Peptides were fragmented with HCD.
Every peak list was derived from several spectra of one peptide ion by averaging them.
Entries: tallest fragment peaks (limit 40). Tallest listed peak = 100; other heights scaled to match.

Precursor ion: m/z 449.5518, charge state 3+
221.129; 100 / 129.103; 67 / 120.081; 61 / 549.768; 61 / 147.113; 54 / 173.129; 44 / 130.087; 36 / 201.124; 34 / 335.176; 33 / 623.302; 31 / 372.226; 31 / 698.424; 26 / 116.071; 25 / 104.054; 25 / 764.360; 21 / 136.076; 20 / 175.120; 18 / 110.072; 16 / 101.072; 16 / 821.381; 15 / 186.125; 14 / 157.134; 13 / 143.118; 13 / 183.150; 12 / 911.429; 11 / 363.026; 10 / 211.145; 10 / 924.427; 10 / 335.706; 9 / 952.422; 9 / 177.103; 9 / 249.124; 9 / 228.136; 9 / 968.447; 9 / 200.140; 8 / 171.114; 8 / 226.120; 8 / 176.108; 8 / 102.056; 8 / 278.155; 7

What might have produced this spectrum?
TFLRDYTDGMK (confident, 99%)

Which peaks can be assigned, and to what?
y1+ 147.113, y2+ 278.155, y3+ 335.176, y9++ 549.768, y10++ 623.302, b2+ 249.124, y1-H2O+ 129.103, y1-NH3+ 130.087, a2+ 221.129, imm. M 104.054, imm. F 120.081, imm. Y 136.076

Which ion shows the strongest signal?
m/z 221.129 is due to a2+, that is, the first 2 residues (TF), charge 1+, minus CO.

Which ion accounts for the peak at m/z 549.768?
The m/z 549.768 peak is y9++, meaning the last 9 residues (LRDYTDGMK), charge 2+.

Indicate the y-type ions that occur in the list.
y1, y2, y3, y9 and y10.